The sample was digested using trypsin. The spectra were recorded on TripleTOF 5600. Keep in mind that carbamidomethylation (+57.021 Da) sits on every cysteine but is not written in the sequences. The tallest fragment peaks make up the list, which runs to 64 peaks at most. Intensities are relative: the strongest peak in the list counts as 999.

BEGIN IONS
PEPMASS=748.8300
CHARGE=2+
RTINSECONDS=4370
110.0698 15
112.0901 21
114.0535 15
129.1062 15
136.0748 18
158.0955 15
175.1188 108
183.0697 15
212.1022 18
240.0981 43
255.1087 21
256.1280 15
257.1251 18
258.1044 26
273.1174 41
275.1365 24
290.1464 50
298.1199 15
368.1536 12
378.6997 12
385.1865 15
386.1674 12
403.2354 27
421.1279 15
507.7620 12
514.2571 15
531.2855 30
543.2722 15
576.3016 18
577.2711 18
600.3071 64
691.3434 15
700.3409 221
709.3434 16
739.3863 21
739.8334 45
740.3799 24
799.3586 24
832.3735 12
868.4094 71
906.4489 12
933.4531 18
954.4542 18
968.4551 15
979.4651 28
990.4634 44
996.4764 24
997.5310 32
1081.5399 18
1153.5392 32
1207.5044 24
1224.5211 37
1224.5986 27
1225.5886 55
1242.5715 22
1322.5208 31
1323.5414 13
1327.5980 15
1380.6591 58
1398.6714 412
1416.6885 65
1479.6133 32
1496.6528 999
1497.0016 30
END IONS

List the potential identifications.
[Acetyl]-ASGQQERS[Phospho]QLDR, 99%

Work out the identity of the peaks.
[(114.0535, "b1"), (158.0955, "y1-NH3"), (175.1188, "y1"), (240.0981, "b3-H2O"), (258.1044, "b3"), (273.1174, "y2-NH3"), (290.1464, "y2"), (368.1536, "b4-H2O"), (378.6997, "y6-H3PO4^2"), (386.1674, "b4"), (403.2354, "y3"), (514.2571, "y4-NH3"), (531.2855, "y4"), (600.3071, "y5-H3PO4"), (739.8334, "precursor-H2O^2"), (799.3586, "b7"), (1207.5044, "b10"), (1322.5208, "b11")]